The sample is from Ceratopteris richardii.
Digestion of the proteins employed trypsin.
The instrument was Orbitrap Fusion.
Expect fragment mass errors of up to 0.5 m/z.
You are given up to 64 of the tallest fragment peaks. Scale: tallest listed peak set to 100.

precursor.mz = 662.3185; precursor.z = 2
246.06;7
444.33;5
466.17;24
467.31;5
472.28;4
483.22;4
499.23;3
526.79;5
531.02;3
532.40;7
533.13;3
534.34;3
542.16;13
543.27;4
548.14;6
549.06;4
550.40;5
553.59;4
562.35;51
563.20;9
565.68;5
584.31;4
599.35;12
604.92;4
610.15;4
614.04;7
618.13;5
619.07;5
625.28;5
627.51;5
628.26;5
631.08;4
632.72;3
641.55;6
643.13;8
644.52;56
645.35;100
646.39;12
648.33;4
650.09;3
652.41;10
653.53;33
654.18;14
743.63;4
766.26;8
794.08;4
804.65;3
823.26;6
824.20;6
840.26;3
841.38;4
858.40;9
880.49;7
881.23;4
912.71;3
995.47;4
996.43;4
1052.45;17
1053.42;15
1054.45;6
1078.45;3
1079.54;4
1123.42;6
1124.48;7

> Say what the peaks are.
y11++	562.35
parent-H2O++	653.53
y4	466.17
y10	1052.45
b7-H2O	654.18
y6	652.41
b9	858.40
y7	766.26
y8	880.49
y2	246.06
y11	1123.42
y4 isotope	467.31
b5	444.33
b9-NH3	841.38
y9	995.47
b9-H2O	840.26
b11	1078.45

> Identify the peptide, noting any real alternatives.
SLAGDNNSVGYAR
Match confidence: confident, 99%
Close rivals: -